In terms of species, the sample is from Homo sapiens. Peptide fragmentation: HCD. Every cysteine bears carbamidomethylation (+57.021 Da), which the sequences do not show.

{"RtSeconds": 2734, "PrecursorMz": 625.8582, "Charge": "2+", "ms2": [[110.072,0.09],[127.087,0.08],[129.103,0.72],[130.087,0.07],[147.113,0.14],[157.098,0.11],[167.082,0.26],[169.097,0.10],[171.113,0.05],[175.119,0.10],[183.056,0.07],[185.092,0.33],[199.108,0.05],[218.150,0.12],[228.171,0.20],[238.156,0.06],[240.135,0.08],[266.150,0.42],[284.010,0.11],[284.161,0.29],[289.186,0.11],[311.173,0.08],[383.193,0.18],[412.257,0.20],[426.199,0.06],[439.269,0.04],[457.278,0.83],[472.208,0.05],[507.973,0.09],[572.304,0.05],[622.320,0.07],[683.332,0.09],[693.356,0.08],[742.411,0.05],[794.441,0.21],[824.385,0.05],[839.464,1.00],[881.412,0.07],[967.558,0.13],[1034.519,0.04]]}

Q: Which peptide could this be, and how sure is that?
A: PSVKPAVDPAAAK
Reliability: 99%
Alternative assignments: none

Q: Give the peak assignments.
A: y9 at 839.464, y5 at 457.278, y1-H2O at 129.103, b3-H2O at 266.150, b2 at 185.092, b3 at 284.161, b2-H2O at 167.082, b8 at 794.441, VK internal at 228.171, b4 at 412.257, PAVD internal at 383.193, y1 at 147.113, y10 at 967.558, y2 at 218.150, a2 at 157.098, y3 at 289.186, PA internal at 169.097, PAAA internal at 311.173, PAA internal at 240.135, y1-NH3 at 130.087, y8 at 742.411, y6 at 572.304, AV internal at 171.113

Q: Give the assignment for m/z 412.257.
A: The ion at m/z 412.257 is b4, corresponding to the first 4 residues (PSVK), charge 1+.